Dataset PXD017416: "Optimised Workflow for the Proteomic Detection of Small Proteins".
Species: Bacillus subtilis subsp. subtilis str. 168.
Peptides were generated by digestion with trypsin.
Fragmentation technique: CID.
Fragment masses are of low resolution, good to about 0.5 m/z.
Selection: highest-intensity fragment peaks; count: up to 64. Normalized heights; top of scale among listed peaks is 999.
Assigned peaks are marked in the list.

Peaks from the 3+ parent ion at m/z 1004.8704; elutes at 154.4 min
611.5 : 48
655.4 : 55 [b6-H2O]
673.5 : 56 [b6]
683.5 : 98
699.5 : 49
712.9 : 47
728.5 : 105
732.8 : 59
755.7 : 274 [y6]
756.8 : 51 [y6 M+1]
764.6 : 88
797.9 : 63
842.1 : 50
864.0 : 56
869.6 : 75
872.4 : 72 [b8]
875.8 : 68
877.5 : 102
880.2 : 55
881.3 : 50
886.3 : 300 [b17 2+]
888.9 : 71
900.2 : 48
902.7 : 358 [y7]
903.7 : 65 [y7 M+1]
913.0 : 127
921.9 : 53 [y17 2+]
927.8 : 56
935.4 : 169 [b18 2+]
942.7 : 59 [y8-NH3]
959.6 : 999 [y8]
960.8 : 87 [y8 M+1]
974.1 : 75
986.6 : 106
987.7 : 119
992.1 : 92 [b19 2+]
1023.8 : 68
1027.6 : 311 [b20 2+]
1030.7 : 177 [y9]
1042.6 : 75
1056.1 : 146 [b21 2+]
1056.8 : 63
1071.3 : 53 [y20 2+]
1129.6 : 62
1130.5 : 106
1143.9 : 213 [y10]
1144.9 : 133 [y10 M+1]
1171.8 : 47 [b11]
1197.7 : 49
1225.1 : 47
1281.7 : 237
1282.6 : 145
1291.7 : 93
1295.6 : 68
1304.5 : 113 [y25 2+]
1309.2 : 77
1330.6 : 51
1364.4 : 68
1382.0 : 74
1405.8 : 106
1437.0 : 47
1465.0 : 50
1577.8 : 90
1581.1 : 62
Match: EYIPAVQAGLEDALENGVLAGFPLID(cam)IK
Conf.: very low